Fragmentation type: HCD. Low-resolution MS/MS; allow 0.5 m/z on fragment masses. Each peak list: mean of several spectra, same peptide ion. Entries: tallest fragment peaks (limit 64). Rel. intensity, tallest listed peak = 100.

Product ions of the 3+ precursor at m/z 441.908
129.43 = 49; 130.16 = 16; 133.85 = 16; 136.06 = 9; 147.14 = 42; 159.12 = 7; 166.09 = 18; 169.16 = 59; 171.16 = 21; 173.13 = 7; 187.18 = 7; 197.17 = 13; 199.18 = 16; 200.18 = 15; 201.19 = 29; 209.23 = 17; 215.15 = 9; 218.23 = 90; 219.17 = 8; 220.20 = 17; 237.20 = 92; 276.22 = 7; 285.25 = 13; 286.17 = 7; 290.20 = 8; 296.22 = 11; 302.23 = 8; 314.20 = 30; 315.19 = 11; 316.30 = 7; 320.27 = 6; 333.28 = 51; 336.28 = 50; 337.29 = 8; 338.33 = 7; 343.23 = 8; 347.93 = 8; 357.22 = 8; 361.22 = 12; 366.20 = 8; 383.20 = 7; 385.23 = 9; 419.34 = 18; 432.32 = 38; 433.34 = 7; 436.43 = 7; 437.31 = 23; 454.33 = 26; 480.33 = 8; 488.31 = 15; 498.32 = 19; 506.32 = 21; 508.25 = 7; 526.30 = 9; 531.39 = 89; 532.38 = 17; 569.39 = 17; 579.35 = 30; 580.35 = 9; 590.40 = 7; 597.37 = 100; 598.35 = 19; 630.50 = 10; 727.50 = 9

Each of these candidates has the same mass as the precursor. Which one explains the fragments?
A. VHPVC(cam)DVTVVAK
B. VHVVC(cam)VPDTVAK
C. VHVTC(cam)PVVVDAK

The answer is C. The counts of b and y ions that match are 7 for A, 9 for B and 12 for C.

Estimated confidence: confident
Identified fragments:
597.37 b5
237.20 b2
218.23 y2
531.39 y5
333.28 y3
336.28 b3
147.14 y1
432.32 y4
579.35 b5-H2O
201.19 y2-NH3
437.31 b4
598.35 b5 isotope
419.34 b4-H2O
569.39 a5
209.23 a2
532.38 y5 isotope
130.16 y1-NH3
630.50 y6
727.50 y7
580.35 b5-H2O isotope
347.93 b6^2
433.34 y4 isotope